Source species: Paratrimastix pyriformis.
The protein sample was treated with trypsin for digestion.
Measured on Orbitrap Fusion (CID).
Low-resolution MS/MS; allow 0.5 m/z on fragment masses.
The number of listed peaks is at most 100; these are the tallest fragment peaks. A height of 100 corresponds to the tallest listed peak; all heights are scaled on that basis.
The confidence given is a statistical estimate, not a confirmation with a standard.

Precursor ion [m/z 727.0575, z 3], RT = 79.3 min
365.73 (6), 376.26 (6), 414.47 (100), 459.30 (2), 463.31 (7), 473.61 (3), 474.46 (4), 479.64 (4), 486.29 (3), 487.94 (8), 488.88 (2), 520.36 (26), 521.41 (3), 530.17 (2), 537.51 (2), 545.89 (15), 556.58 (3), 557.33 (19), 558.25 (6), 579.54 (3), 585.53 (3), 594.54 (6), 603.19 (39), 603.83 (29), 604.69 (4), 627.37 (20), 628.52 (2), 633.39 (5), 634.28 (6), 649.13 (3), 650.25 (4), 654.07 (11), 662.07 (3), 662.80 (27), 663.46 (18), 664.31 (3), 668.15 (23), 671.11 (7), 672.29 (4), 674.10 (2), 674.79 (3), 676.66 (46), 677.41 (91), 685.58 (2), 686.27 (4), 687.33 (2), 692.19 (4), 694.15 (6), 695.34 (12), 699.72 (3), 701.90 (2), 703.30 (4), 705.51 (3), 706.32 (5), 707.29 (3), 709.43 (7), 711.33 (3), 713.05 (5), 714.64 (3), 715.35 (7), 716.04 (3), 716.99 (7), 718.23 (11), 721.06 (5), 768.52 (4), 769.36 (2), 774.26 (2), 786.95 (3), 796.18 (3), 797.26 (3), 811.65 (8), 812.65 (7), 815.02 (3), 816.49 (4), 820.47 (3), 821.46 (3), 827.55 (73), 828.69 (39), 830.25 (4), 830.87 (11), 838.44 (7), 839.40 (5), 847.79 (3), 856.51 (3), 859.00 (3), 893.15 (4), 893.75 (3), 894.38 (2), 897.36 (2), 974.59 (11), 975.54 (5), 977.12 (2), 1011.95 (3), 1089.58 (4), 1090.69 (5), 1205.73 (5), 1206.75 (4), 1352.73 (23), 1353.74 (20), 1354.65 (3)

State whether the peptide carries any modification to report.
Yes. Modification entry: a TMT 6/10/11-plex tag on the N-terminus and a TMT 6/10/11-plex tag on K16.

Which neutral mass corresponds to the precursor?
Applying (m/z − 1.00728) × 3 yields 2178.151 Da.

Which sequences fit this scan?
[+229.1629]-QQAPPSHDDFPPLGSK[+229.1629], confident

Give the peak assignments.
y1 at 376.26 | y6++ at 414.47 | y2 at 463.31 | b2 at 486.29 | y3 at 520.36 | y3 13C at 521.41 | b3 at 557.33 | b3 13C at 558.25 | y9++ or b9++ at 603.19 | y4 at 633.39 | y10-NH3++ or y10-H2O++ at 662.80 | b10-H2O++ or b10-NH3++ at 668.15 | b10++ at 676.66 | b6-H2O at 820.47 | y6 at 827.55 | y6 13C at 828.69 | b13++ at 830.87 | b6 at 838.44 | y7 at 974.59 | y8 at 1089.58 | b10 at 1352.73 | b10 13C at 1353.74

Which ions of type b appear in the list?
b2, b3, b6, b10 and b13.